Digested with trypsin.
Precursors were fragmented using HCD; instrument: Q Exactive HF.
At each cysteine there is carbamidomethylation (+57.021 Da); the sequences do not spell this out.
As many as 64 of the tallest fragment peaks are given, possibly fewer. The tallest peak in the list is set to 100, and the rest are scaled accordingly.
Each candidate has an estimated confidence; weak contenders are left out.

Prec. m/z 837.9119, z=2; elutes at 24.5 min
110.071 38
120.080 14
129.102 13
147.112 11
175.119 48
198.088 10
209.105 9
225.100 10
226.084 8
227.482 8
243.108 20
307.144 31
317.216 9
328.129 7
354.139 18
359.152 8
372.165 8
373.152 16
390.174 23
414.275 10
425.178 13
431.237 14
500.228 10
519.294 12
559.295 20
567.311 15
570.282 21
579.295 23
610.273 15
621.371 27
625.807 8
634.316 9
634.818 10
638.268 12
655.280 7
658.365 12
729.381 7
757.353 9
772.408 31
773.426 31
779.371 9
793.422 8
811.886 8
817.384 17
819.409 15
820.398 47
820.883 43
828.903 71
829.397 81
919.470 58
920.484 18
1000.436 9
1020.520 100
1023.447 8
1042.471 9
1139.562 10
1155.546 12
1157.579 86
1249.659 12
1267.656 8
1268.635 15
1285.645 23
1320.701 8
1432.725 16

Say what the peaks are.
175.119	y1
431.237	y4
559.295	y5
658.365	y6
772.408	y7
919.470	y8
1020.520	y9
1157.579	y10
579.295	y10^2
1285.645	y11
1432.725	y12
243.108	b2
390.174	b3
1139.562	y10-18
570.282	y10-18^2
1268.635	y11-17
634.316	y11-18^2
634.818	y11-17^2
225.100	b2-18
226.084	b2-17
372.165	b3-18
373.152	b3-17
500.228	b4-18
638.268	b5-17
1000.436	b8-17
828.903	parent-18^2
829.397	parent-17^2
110.071	immonium H
120.080	immonium F

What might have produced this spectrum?
QNFQHTFNVQAANR - 0.99

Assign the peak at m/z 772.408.
At m/z 772.408: y7, corresponding to the last 7 residues (NVQAANR), charge 1+.

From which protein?
Alpha-2-macroglobulin like 1 (A2ML1, F1MB32), residues 1274 to 1287.